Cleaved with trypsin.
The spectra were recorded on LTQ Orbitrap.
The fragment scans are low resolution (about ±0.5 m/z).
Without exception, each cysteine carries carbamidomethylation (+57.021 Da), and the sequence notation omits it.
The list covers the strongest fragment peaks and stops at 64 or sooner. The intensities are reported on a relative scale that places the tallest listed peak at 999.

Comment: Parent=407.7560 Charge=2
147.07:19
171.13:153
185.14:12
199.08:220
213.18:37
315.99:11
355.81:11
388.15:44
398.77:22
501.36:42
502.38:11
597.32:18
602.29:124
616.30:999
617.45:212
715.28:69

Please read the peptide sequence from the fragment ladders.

Precursor record: m/z 407.7560 | charge 2+ | neutral mass 813.497 Da.

y series, read from the C-terminus, beginning at water plus a proton (19.018):
y1 147.07: +128.05 = K/Q
y 388.15: +241.08 = a gap, perhaps K/Q + L/I
y 501.36: +113.21 = L/I
y 616.30: +114.94 = D
y 715.28: +98.98 = V
Intact peptide (MH+) less the final y ion: 99.22 = V

b series (read from the N-terminus; start 1.007, a proton):
b2 199.08: +198.07 = a gap, perhaps P + T, or V + V
b 597.32: +398.24 = a gap, not read here
Last b ion to MH+ minus water: 199.17 = a gap, perhaps A + K/Q

Between the cleavages of b 597.32 and y 388.15, by the precursor mass: 169.96 = a gap, perhaps A + V, or G + L/I
Between the cleavages of b 597.32 and y 147.07, by the precursor mass: 71.12 = A

These singly charged ions give only part of the sequence: VVDL(169.96 Da)A(K/Q). Mass does not tell L from I, so L stands for either.

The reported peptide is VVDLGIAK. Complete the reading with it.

The gap of 169.96 is GI, calculated 170.106.
Calculated mass 813.496 Da; observed 813.497 Da.

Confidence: near certain, 99%
Fragment assignments: 147.07 y1+ | 171.13 a2+ | 199.08 b2+ | 388.15 y4+ | 398.77 precursor-H2O++ | 501.36 y5+ | 502.38 y5+ iso1 | 597.32 b6+ | 616.30 y6+ | 617.45 y6+ iso1 | 715.28 y7+